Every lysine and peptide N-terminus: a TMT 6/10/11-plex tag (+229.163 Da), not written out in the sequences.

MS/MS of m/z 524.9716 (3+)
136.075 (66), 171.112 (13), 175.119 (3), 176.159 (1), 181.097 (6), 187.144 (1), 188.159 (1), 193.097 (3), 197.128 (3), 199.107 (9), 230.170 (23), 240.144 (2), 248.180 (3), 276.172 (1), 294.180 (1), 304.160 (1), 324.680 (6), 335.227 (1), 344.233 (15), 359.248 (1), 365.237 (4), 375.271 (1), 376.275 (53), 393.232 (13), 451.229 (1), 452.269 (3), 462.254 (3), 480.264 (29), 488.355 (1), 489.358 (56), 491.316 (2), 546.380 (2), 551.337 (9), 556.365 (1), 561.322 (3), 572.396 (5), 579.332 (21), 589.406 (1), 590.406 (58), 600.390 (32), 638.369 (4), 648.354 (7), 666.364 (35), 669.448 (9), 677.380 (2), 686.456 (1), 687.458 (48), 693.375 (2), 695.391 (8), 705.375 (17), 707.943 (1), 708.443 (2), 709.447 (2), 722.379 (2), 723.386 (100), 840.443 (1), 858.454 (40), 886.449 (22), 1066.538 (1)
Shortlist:
1) YSVSGYPTLK: 99%
PTMs: only the fixed ones; Formula: C68[13C]8H119N13[15N]2O20; Theoretical neutral mass: 1571.8965 Da; Mass error: -2.2 ppm; Intensity explained: 89%; Bond coverage: 9 of 9
Labelled peaks: 136.075 is imm Y; 171.112 is internal PT-28; 181.097 is internal PT-18; 199.107 is internal PT; 230.170 is intact tag; 335.227 is y4-18(2+); 344.233 is y4(2+); 359.248 is y1-17; 365.237 is a1; 376.275 is y1; 393.232 is b1; 452.269 is a2; 462.254 is b2-18; 480.264 is b2; 489.358 is y2; 551.337 is a3; 561.322 is b3-18; 572.396 is y3-18; 579.332 is b3; 590.406 is y3; 638.369 is a4; 648.354 is b4-18; 666.364 is b4; 669.448 is y4-18; 687.458 is y4; 695.391 is a5; 705.375 is b5-18; 723.386 is b5; 858.454 is a6; 886.449 is b6; 1066.538 is b8-18

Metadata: Sample organism: Drosophila melanogaster. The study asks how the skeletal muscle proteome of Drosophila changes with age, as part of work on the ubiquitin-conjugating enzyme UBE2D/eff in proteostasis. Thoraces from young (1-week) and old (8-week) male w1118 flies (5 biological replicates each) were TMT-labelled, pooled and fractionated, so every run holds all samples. Conditions of this sample: run type: fraction series; strain: w1118; material: thorax (skeletal muscle), male; mixed conditions: age 1 week and 8 weeks; fraction: 4. The digesting enzyme was trypsin. Acquisition details: instrument Orbitrap Fusion, fragmentation HCD.